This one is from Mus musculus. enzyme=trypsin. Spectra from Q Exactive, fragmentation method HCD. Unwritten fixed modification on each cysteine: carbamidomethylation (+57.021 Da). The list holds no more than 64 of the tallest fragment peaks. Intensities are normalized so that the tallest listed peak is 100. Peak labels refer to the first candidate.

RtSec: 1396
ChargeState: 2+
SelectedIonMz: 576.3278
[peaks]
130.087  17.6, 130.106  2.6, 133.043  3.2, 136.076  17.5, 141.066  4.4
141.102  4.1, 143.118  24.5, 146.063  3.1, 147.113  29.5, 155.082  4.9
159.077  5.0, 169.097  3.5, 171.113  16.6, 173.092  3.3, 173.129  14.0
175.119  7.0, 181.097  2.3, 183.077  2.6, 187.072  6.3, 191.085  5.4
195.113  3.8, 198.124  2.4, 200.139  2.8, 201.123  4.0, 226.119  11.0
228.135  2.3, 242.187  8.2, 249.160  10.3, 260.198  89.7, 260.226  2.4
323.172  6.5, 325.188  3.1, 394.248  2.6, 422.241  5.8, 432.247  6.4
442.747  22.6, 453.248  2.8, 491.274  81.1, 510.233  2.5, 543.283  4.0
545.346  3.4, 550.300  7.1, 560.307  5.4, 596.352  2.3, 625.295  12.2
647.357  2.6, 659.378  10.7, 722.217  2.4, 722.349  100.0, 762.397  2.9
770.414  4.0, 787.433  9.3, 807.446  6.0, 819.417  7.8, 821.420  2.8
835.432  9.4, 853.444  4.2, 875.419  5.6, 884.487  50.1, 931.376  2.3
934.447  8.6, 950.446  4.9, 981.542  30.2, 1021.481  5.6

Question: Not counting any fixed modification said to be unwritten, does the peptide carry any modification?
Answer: None to report.

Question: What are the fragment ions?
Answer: 260.198 y2+; 491.274 y9++; 884.487 y8+; 981.542 y9+; 147.113 y1+; 143.118 a2+; 442.747 y8++; 130.087 y1-NH3+; 171.113 b2+; 625.295 PQVQGD internal; 226.119 PQ internal; 659.378 y6+; 787.433 y7+; 242.187 y2-H2O+; 550.300 PPQVQ internal; 323.172 PPQ internal; 432.247 y4+; 422.241 PPQV internal; 560.307 y5+; 141.102 AP-CO internal; 770.414 y7-NH3+; 543.283 y5-NH3+; 195.113 PP internal; 169.097 AP internal; 325.188 PQV internal; 200.139 QV-CO internal; 453.248 PQVQ internal; 198.124 PQ-CO internal; 228.135 QV internal

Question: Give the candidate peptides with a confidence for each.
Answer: VAPPQVQGDLK
Confidence: firm, 99%

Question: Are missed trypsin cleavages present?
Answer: Zero missed sites.

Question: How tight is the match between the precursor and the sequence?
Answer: With a calculated m/z of 576.3246, the error comes to +5.6 ppm.

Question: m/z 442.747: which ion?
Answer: Peak at m/z 442.747, assigned y8++: the last 8 residues (PQVQGDLK), charge 2+.